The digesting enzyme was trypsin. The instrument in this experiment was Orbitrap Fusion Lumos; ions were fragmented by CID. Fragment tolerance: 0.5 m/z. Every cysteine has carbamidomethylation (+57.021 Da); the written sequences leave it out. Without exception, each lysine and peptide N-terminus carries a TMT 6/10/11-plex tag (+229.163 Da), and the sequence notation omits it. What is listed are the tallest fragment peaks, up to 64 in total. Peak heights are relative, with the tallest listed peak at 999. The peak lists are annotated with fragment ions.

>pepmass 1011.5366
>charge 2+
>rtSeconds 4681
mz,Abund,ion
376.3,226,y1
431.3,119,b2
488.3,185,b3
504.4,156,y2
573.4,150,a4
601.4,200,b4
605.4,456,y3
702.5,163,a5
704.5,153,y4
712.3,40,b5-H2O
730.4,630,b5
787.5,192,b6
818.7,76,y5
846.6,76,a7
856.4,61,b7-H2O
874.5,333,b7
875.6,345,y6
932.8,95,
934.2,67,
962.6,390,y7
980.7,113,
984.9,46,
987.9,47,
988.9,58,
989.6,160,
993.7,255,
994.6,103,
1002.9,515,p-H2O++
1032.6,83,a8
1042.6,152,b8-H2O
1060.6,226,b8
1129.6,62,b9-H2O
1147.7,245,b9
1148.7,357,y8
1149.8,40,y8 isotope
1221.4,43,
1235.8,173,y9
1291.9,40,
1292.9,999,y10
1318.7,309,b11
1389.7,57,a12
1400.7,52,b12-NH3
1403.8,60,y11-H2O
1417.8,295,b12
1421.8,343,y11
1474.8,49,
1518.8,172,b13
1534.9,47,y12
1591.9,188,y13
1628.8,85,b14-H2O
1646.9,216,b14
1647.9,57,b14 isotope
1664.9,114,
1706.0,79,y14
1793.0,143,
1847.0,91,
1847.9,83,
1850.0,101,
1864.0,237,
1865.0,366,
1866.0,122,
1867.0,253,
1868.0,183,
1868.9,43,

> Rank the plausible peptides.
SNGLEGSWSGNVTQK (99%)